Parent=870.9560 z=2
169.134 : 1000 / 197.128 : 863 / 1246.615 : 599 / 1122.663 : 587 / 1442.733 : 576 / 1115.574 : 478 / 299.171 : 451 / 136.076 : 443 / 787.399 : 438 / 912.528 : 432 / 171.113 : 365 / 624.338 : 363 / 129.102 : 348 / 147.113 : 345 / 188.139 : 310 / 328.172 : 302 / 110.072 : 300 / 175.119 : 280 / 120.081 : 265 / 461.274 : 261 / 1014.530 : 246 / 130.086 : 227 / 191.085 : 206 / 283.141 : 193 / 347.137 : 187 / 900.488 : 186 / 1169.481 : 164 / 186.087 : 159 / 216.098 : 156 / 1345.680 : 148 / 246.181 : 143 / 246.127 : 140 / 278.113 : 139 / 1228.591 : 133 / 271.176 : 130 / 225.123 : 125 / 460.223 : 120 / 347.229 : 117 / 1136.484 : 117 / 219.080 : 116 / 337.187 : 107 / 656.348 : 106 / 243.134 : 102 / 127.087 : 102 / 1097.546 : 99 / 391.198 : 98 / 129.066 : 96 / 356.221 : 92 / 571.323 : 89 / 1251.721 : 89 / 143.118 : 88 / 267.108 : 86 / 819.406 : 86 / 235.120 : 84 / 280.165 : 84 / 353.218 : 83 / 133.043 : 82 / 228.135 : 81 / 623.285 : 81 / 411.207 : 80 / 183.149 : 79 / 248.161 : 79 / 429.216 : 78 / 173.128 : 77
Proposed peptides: {"LGQPVMTNLYYNTVK": "near certain"}
Modifications: none; Molecular formula: C79H125N19O23S; Calculated monoisotopic mass: 1739.8916 Da; Matched intensity: 67%; Bonds covered: 13 of 14; Neutral mass: 1739.897 Da
Fragment assignments: y(1) +K 147.113, y(2) +V 246.181, y(3) +T 347.229, y(4) +N 461.274, y(5) +Y 624.338, y(6) +Y 787.399, y(7) +L 900.488, y(8) +N 1014.530, y(9) +T 1115.574, y(10) +M 1246.615, y(11) +V 1345.680, y(12) +P 1442.733, b(2) +LG 171.113, b(3) +Q 299.171, y(1)-H2O 129.102, y(1)-NH3 130.086, y(10)-H2O 1228.591, a(2) 143.118, a(3) 271.176, int PV-CO 169.134, int GQ 186.087, int PV 197.128, int TN 216.098, int NL 228.135, int YN 278.113, int GQP 283.141, int PVM 328.172, int MTN 347.137, int NLY 391.198, int PVMT 429.216, int MTNL 460.223, int PVMTNL 656.348, imm. Y 136.076

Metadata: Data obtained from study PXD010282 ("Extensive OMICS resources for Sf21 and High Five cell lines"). Species listed for the study: Spodoptera frugiperda and Trichoplusia ni. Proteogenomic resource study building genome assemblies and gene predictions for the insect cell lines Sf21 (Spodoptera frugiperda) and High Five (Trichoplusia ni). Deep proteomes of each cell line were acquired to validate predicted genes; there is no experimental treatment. The sample: strain: Sf21; material: cells; extract: tryptic peptides, high pH reversed-phase prefractionated; method: MaxQuant Andromeda peak list, HCD FTMS. Proteins were proteolysed with trypsin. Where isotope peaks gave a fragment's charge, it was converted to its singly charged m/z.